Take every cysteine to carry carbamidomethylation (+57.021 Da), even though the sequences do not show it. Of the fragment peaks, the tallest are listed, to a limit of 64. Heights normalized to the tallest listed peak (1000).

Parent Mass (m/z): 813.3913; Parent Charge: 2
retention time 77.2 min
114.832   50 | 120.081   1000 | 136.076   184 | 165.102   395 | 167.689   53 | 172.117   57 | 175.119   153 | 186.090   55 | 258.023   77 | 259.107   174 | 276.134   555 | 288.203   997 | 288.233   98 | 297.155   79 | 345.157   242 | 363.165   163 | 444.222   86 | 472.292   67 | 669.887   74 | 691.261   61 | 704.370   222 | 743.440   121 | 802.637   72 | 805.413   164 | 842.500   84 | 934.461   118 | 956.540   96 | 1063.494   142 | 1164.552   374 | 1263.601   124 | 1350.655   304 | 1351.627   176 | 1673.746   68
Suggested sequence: FQSVTEETPFGN(deam)LR
Probability: 0.99
Mods: deamidation on N12 | Molecular formula: C72H108N18O25 | Share of listed intensity explained: 70% | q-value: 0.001 | Neutral mass: 1624.768 Da | Order taken from the database: F1-Q2, P9-N12
Peak annotations:
175.12: y1
288.20: y2
704.37: y6
805.41: y7
934.46: y8
1063.49: y9
1164.55: y10
1350.66: y12
276.13: b2
363.17: b3
259.11: b2-NH3
345.16: b3-H2O
444.22: b4-H2O
120.08: imm(F)

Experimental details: Species in the dataset: Physcomitrium patens and Arabidopsis thaliana. Peptides were produced with trypsin as the protease. Data acquired on Q Exactive.